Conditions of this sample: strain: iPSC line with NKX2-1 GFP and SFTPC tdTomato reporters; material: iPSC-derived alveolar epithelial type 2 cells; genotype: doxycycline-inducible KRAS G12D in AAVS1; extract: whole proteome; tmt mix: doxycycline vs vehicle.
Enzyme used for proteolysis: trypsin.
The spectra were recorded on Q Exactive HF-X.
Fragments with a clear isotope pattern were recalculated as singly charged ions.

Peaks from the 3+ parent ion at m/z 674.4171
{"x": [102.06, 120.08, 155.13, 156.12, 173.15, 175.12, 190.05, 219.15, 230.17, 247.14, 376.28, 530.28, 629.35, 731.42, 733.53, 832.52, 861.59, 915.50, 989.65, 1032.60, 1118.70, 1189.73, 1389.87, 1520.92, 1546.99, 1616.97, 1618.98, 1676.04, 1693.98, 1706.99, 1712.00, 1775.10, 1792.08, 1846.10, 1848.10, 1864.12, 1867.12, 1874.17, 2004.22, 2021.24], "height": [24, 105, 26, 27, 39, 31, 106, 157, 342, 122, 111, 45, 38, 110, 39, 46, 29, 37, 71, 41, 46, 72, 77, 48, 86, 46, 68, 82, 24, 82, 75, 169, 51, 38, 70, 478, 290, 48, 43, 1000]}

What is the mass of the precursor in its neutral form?
Take the m/z, subtract 1.00728, multiply what remains by 3, and you get 2020.229 Da.

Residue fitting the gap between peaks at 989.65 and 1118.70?
Observed difference: 129.05. Matching residue: glutamate (E). Residue mass: 129.04.

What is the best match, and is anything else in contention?
FVVEK(+229.16)AEQQK(+229.16)K(+229.16)
Reliability: 99%

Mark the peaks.
y1: 376.28
y2: 733.53
y3: 861.59
y4: 989.65
y5: 1118.70
y6: 1189.73
y7: 1546.99
y8: 1676.04
y9: 1775.10
y10: 1874.17
b2: 247.14
b5: 832.52
b7: 1032.60
a2: 219.15
precursor: 2021.24
immonium E: 102.06
immonium F: 120.08
cleaved tag: 230.17

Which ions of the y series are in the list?
y1, y2, y3, y4, y5, y6, y7, y8, y9 and y10.